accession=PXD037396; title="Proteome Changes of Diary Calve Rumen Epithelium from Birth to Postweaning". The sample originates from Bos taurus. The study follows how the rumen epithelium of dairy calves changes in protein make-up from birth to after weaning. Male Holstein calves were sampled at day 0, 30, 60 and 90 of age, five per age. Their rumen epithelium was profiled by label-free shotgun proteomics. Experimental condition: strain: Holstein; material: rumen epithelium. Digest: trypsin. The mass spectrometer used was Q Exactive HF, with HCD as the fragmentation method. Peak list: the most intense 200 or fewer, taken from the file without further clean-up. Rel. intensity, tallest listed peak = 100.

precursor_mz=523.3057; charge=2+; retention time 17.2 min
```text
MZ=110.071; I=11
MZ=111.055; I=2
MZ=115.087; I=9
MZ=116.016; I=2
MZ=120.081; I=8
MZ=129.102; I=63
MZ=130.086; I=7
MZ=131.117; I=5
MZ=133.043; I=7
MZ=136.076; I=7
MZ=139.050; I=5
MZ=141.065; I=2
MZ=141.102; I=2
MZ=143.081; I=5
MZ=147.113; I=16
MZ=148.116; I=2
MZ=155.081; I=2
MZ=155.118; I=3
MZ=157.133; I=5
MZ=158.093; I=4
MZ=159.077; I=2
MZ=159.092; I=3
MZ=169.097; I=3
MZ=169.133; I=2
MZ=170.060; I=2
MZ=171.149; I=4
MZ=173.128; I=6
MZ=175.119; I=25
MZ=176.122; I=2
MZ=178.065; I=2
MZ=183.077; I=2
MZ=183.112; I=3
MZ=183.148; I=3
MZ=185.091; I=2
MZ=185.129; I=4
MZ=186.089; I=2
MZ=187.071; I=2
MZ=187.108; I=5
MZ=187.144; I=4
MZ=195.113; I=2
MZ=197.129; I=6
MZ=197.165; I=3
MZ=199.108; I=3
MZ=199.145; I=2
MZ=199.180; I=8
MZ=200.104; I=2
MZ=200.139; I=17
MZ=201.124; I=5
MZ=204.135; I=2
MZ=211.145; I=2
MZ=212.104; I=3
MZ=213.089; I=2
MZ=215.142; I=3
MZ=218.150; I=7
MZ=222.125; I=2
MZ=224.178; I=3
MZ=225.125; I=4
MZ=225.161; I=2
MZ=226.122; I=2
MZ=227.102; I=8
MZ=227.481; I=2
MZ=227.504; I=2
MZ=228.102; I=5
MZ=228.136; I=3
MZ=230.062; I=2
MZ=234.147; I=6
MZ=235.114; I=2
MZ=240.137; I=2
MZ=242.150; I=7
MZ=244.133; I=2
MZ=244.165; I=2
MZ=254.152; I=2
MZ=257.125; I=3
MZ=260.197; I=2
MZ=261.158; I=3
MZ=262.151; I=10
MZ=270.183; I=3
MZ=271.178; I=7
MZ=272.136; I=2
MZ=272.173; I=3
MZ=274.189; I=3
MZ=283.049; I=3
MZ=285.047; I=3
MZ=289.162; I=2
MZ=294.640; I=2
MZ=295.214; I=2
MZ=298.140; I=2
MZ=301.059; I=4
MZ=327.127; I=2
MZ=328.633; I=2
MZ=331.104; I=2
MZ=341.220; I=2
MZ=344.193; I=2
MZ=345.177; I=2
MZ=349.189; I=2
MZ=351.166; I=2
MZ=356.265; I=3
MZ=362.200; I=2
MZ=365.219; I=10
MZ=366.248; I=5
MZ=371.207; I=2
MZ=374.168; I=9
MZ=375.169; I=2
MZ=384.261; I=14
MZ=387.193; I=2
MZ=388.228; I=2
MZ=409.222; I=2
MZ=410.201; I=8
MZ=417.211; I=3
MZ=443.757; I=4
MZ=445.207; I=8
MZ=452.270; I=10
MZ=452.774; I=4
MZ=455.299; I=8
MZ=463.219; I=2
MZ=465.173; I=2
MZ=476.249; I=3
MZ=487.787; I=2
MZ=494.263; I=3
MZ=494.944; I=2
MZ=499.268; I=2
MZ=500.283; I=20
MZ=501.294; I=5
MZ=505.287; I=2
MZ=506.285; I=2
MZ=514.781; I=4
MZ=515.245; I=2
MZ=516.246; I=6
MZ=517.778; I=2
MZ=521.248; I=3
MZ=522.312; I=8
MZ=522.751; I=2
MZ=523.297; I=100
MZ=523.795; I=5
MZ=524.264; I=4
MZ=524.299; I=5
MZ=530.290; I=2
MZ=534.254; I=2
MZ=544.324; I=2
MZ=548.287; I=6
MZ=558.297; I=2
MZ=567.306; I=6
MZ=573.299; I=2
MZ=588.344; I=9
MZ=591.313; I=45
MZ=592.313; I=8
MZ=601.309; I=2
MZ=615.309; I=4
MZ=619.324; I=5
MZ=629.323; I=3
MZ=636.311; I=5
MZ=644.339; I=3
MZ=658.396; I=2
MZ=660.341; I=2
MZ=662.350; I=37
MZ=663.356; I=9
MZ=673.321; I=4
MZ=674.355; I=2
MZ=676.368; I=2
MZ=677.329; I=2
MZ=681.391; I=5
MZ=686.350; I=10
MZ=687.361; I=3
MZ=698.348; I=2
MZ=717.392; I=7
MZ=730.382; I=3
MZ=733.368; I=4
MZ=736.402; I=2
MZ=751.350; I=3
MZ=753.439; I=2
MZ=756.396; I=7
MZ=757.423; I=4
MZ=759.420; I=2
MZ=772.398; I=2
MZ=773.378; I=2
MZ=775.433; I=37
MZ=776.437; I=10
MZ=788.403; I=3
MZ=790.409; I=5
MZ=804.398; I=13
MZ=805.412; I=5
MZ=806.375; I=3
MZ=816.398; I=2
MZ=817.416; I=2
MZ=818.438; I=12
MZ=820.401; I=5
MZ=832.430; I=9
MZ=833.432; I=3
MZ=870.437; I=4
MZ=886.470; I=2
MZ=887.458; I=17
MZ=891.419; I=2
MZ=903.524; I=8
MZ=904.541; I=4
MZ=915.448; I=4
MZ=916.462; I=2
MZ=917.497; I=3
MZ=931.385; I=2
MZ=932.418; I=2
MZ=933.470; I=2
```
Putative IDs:
* AAKLAPEFAK - 0.99
Calculated mass: 1044.5968 Da | Error: +0.1 ppm | Matched intensity: 37% | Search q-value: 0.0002 | Neutral mass: 1044.597 Da | Order not shown by the fragments: none
Marked peaks:
147.113: y1 +K
218.150: y2 +A
365.219: y3 +F
494.263: y4 +E
591.313: y5 +P
662.350: y6 +A
775.433: y7 +L
388.228: y7^2
903.524: y8 +K
452.270: y8^2
487.787: y9^2 +A
143.081: b2 +AA
271.178: b3 +K
384.261: b4 +L
455.299: b5 +A
681.391: b7 +PE
129.102: y1-H2O
130.086: y1-NH3
200.139: y2-H2O
201.124: y2-NH3
476.249: y4-H2O
573.299: y5-H2O
644.339: y6-H2O
757.423: y7-H2O
443.757: y8-NH3^2
254.152: b3-NH3
366.248: b4-H2O
115.087: a2
356.265: a4
298.140: int(APE)
374.168: int(PEF)
445.207: int(APEF)
120.081: immonium F
148.116: y1 13C
375.169: int(PEF) 13C
452.774: y8^2 13C
592.313: y5 13C
663.356: y6 13C
776.437: y7 13C